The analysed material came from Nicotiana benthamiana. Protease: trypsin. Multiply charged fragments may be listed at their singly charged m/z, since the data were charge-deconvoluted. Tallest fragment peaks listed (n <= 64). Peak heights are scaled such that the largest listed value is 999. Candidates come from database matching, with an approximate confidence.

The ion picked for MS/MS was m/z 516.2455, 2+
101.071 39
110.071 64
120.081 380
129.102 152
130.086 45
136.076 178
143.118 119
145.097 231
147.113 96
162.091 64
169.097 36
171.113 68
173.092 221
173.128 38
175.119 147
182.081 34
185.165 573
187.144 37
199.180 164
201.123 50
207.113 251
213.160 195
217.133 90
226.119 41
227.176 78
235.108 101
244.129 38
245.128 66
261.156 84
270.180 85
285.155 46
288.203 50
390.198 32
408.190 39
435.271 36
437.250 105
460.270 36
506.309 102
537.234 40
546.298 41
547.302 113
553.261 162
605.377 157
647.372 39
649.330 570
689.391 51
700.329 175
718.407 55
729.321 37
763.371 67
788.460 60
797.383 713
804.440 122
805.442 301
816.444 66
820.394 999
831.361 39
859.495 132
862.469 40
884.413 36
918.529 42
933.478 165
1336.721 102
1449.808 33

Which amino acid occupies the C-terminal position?
Lysine, K.

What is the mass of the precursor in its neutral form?
The value is 1030.476 Da, the product of (m/z − 1.00728) and 2.

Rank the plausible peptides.
FSPFYENK (confident)

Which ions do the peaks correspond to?
imm. F (120.081), y1-H2O (129.102), y1-NH3 (130.086), imm. Y (136.076), y1 (147.113), a2 (207.113), b2 (235.108), y2-NH3 (244.129), y2 (261.156), y3 (390.198), int(PFY) (408.190), int(PFYE) (537.234), y4 (553.261), y5 (700.329), y6 (797.383), y7 (884.413)

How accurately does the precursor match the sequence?
The theoretical value, m/z 516.2453, yields a relative error of +0.4 ppm.

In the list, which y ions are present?
y1, y2, y3, y4, y5, y6 and y7.